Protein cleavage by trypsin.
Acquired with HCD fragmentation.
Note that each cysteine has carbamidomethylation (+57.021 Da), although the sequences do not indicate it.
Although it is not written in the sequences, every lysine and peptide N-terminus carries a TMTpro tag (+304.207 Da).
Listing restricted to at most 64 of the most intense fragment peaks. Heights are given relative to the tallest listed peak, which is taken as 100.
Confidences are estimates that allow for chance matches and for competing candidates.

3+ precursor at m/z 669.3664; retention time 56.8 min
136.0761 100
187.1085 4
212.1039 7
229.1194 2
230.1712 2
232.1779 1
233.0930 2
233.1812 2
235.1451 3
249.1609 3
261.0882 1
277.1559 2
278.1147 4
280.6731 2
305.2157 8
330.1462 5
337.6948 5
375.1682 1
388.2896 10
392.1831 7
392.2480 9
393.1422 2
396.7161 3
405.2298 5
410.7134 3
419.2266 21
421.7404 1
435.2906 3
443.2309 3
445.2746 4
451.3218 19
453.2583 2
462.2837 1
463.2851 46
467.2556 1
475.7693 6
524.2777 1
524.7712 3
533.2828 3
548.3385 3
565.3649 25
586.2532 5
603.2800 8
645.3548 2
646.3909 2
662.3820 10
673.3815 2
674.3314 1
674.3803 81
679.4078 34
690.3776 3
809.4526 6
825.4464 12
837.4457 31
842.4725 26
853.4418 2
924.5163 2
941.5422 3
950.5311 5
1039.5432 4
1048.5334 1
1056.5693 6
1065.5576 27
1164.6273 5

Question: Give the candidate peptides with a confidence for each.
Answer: SAPNYLDVYNNK [firm, 99%]

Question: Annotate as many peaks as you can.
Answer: imm(Y) 136.08 | b(4) 674.38 | b(2) 463.29 | y(3) 679.41 | b(5) 837.45 | b(7) 1065.56 | y(4) 842.47 | y(2) 565.36 | y(1) 451.32 | y(4)-NH3 825.45 | y(3)-NH3 662.38 | b(1) 392.25 | cleaved tag 305.22 | int. PNYLD 603.28 | int. YLD 392.18 | int. PN 212.10 | y(6) 1056.57 | a(5) 809.45 | b(6) 950.53 | b(8) 1164.63 | y(6)-NH3 1039.54 | int. NY 278.11 | b(2)-H2O 445.27 | y(2)-NH3 548.34 | y(5) 941.54 | a(2) 435.29 | int. YL-CO 249.16 | a(4) 646.39 | int. LD 229.12 | y(5)-NH3 924.52 | int. YL 277.16 | int. PNY 375.17 | b(7)-NH3 1048.53 | y(4)^2 421.74

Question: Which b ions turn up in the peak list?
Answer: b1, b2, b4, b5, b6, b7 and b8.

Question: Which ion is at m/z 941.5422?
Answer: m/z 941.5422 is identified as y(5), representing the last 5 residues (VYNNK), charge 1+.

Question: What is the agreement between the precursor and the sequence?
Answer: The m/z calculates to 669.3661, so the error is +0.4 ppm.